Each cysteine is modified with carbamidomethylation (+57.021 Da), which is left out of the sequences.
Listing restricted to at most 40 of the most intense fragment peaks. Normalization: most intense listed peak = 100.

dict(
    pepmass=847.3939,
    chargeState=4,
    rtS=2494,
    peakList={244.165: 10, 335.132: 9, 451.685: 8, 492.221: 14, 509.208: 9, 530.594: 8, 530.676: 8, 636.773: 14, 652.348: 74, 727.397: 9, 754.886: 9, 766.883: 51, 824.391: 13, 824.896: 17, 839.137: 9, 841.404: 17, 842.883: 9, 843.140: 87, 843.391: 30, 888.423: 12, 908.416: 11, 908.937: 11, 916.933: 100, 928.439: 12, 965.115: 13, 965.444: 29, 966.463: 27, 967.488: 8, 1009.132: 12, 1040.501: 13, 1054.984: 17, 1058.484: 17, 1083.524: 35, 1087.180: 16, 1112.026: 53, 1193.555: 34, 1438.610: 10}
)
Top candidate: QSFNQSTAHYGSFVGQDNDGYRGPGLSNLGGR
Conf.: highly likely, 90%
Lower-ranked matches: n/a
Elemental formula: C144H212N46O50
Bonds covered: 9 of 31
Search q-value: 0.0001
From protein: Vacuolar (H+)-atpase g subunit protein (TGGT1_228200, S7UWY3)
Neutral mass: 3385.546 Da
Order taken from the database: Q1-H9, S12-F13, N18-D19, G20-R32
Matched peaks: 916.933: y18²⁺ | 843.140: parent-NH3⁴⁺ | 652.348: y13²⁺ | 1112.026: y22²⁺ | 766.883: y15²⁺ | 1083.524: y21²⁺ | 1193.555: y23²⁺ | 843.391: parent-NH3⁴⁺ iso1 | 966.463: y19²⁺ | 824.896: y16²⁺ iso1 | 492.221: b9-H2O²⁺ | 824.391: y16²⁺ | 888.423: y17²⁺ | 908.416: y18-NH3²⁺ | 1438.610: b13-NH3 | 842.883: parent-H2O⁴⁺

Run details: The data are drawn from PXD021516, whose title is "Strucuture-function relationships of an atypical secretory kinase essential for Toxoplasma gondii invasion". The sample was obtained from Toxoplasma gondii GT1. Digestion protease: trypsin. Instrument of acquisition: Q Exactive Plus.